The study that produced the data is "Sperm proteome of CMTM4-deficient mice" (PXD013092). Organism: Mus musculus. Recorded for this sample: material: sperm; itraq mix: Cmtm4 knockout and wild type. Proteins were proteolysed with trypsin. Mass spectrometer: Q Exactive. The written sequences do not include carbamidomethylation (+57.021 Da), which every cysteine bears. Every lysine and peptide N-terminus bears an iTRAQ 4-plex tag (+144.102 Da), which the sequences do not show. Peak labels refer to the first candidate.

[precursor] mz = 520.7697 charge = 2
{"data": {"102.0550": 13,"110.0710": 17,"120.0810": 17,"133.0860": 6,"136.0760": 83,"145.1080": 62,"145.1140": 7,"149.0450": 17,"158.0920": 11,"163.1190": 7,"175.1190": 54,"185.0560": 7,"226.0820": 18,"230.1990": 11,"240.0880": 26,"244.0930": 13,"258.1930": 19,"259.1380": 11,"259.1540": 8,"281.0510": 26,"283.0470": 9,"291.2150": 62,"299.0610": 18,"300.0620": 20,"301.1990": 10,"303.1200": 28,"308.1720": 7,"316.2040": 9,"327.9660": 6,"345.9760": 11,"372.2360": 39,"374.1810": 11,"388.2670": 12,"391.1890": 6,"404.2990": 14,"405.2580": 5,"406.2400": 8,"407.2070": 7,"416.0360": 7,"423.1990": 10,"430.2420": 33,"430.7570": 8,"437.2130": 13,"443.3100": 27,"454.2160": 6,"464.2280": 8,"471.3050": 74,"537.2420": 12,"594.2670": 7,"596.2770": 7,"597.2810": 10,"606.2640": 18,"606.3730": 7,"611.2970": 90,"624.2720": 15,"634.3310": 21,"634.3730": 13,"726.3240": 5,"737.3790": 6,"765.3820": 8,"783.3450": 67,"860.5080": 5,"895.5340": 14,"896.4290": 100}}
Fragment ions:
120.0810  immonium F
145.1080  tag ion
158.0920  y1-17
175.1190  y1
230.1990  a1
258.1930  b1
259.1380  y2-17
407.2070  y3
430.2420  b3
464.2280  y4
594.2670  y5-17
611.2970  y5
634.3310  b5
726.3240  y6
783.3450  y7
Top hit: IGDFGMTR (secure)
Precursor mass error: +0.6 ppm
Intensity explained: 32%
Backbone bonds with an ion: 6 of 7
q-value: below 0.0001
Measured neutral mass: 1039.525 Da